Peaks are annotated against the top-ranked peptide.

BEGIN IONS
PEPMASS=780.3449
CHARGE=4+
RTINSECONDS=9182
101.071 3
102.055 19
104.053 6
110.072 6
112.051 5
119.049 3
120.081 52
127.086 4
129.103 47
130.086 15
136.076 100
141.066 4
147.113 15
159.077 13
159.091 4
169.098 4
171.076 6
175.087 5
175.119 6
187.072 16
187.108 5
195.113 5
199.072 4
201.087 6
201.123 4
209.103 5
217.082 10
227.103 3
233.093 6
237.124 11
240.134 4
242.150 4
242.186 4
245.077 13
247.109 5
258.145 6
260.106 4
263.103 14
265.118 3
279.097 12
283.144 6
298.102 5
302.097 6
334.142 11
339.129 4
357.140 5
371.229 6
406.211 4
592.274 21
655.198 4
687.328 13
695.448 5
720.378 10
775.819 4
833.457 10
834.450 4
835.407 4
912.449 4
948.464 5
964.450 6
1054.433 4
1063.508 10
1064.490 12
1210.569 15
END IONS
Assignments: 147.11 y1; 406.21 y3; 592.27 y5; 720.38 y6; 833.46 y7; 948.46 y8; 1063.51 y9; 1210.57 y10; 687.33 y11(2+); 242.19 b2; 371.23 b3; 835.41 b7; 964.45 b8; 129.10 y1-H2O; 130.09 y1-NH3; 258.15 y2-NH3; 159.08 internal DA-CO; 187.07 internal DA; 199.07 internal ES-H2O; 201.09 internal AE; 217.08 internal ES; 237.12 internal TY-CO; 245.08 internal DE; 247.11 internal TY-H2O; 260.11 internal MQ; 263.10 internal FD; 265.12 internal TY; 279.10 internal YD; 302.10 internal DEG; 334.14 internal FDA; 101.07 Imm-Q; 102.06 Imm-E; 104.05 Imm-M; 120.08 Imm-F; 136.08 Imm-Y
ID: LKEMFDAEYDEGESTYFDDLKGEMQK
Match probability: 99%
Other contenders: nothing close
Calculated monoisotopic mass: 3117.3471 Da; Mass error: +1.1 ppm; Matched intensity: 78%; Cleavages seen: 13 of 25; Precursor neutral mass: 3117.350 Da; Order not shown by the fragments: L1-K2, M4-A7, Y9-T15, G22-E23, M24-Q25

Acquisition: The origin of the sample is Homo sapiens. Conditions of this sample: strain: HUVEC (primary human umbilical vein endothelial cells); material: endothelial cells; treatment: interleukin 1-beta; extract: nuclear protein fraction; method: label-free DDA, Q Exactive. Digestion of the proteins employed trypsin. Fragmented using HCD.